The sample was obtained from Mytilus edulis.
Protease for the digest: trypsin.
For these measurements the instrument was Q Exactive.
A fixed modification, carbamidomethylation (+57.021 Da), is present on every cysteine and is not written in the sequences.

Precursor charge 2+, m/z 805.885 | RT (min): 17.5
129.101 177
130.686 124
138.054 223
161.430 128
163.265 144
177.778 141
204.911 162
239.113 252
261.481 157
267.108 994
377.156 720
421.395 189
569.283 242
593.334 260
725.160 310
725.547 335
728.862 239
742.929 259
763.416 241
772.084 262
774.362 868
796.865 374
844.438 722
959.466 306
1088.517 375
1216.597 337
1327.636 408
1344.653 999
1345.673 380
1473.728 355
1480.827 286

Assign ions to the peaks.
[(239.113, "a2"), (267.108, "b2"), (377.156, "b3-H2O"), (593.334, "y5"), (844.438, "y7"), (959.466, "y8"), (1088.517, "y9"), (1216.597, "y10"), (1327.636, "y11-NH3"), (1344.653, "y11"), (1473.728, "y12")]

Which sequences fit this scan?
HEQKEDNHGFITR
Confidence: 99%

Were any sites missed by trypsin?
After K4; 1 in total.